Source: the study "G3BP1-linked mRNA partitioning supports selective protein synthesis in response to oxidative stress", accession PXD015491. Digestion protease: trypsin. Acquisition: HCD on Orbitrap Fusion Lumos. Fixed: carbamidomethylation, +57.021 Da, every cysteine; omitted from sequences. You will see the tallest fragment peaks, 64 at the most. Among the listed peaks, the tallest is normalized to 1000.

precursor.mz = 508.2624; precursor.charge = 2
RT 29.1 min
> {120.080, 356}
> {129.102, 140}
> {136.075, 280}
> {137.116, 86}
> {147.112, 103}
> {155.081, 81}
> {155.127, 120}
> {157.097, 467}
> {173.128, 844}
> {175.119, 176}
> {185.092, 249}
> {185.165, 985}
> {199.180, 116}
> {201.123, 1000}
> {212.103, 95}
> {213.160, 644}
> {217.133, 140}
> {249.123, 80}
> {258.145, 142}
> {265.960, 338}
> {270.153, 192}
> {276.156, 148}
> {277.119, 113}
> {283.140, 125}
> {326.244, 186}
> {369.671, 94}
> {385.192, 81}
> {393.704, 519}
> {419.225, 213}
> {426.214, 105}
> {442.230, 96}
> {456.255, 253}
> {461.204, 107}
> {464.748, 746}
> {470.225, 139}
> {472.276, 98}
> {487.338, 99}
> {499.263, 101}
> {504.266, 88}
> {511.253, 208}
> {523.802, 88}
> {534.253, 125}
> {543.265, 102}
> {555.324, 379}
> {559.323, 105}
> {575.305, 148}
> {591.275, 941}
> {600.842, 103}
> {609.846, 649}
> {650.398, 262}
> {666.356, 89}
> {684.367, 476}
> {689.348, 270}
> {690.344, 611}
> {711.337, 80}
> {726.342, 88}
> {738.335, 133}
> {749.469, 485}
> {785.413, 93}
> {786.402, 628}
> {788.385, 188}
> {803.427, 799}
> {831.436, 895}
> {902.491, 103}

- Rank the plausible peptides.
  SPFEVSVDK(+8) [very high, 99%]

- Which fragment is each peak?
  831.436 (y_7) | 464.748 (y_8(2+)) | 684.367 (y_6) | 157.097 (a_2) | 555.324 (y_5) | 120.080 (immonium F) | 456.255 (y_4) | 185.092 (b_2) | 270.153 (y_2) | 155.127 (y_1) | 461.204 (b_4) | 499.263 (precursor-H2O(2+)) | 666.356 (y_6-H2O) | 137.116 (y_1-H2O)

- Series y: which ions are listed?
  y1, y2, y4, y5, y6, y7 and y8.

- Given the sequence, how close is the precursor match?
  The error is -1.1 ppm relative to the theoretical m/z of 508.2629.